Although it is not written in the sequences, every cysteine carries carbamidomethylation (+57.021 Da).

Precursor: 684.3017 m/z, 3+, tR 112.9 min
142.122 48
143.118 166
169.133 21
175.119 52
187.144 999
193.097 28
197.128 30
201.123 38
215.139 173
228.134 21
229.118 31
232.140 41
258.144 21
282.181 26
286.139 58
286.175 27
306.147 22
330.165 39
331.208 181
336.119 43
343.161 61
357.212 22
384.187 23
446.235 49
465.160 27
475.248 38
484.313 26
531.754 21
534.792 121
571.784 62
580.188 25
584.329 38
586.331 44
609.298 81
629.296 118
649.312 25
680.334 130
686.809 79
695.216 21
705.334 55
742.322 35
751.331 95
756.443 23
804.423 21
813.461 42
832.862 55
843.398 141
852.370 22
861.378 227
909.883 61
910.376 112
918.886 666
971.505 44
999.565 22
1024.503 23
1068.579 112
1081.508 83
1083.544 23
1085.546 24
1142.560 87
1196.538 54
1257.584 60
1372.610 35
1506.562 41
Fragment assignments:
y1: 175.119
y2: 232.140
y3: 331.208
y4: 446.235
y5: 609.298
y6: 680.334
y7: 843.398
y10: 1142.560
y10^2: 571.784
y11: 1257.584
y11^2: 629.296
y12: 1372.610
y12^2: 686.809
y13^2: 751.331
y14^2: 832.862
y15^2: 861.378
y16^2: 918.886
b2: 215.139
b3: 330.165
y13-H2O^2: 742.322
y15-H2O^2: 852.370
y16-H2O^2: 909.883
b2-H2O: 197.128
a2: 187.144
int ID-CO: 201.123
int ID: 229.118
int IDG: 286.139
int DGY: 336.119
int DGYE: 465.160
y16-H2O^2 13C: 910.376
Peptide call: TIDGYEDN(deam)GNKYAYDVGR (confident)
PTMs: deamidation on N8
Elemental formula: C88H127N23O34
Theoretical neutral mass: 2049.8916 Da
Mass error: -4.0 ppm
Residues the ladder does not order: T1-I2, G9-K11

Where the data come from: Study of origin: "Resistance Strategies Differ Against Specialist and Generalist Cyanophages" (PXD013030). Sample conditions: organism: Synechococcus; treatment: cyanophage infection. Proteolysis: trypsin. Note that the data were acquired on Q Exactive with HCD fragmentation.